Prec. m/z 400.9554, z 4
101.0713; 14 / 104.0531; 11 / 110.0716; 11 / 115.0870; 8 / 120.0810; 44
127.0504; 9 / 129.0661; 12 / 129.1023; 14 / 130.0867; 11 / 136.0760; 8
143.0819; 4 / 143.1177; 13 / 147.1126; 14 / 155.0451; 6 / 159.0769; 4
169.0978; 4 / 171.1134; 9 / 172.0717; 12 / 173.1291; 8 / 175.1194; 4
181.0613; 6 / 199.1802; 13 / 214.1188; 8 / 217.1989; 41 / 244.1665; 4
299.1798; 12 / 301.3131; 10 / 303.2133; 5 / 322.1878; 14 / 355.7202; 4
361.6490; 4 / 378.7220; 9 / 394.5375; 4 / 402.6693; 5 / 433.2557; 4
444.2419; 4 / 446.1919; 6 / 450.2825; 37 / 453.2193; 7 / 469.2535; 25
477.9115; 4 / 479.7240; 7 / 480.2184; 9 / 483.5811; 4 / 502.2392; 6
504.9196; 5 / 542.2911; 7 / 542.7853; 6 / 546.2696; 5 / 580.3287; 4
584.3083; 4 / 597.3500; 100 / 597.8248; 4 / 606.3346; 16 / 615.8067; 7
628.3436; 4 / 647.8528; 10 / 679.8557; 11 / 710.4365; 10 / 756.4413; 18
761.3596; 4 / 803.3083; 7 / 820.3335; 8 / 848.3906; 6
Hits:
  AGNM[+15.9949]SRGNSLFFRK (prob. 0.99)
Elemental formula: C68H109N23O20S | Theoretical neutral mass: 1599.7940 Da | Precursor mass error: -0.9 ppm | Share of listed intensity explained: 51% | Bond coverage: 9 of 13 | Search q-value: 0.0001 | Protein's organism: Mus musculus
Labelled peaks: 147.1126: y1 | 303.2133: y2 | 450.2825: y3 | 597.3500: y4 | 299.1798: y4(2+) | 710.4365: y5 | 355.7202: y5(2+) | 606.3346: y10(2+) | 679.8557: y11(2+) | 129.0661: b2 | 402.6693: b8(2+) | 446.1919: b9(2+) | 129.1023: y1-H2O | 130.0867: y1-NH3 | 433.2557: y3-NH3 | 580.3287: y4-NH3 | 597.8248: y10-NH3(2+) | 647.8528: y11-CH4SO(2+) | 101.0713: a2 | 172.0717: internal GN | 104.0531: immonium M | 120.0810: immonium F

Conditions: Taxonomy: Mus musculus. Digest: trypsin. Measured on Q Exactive HF (HCD).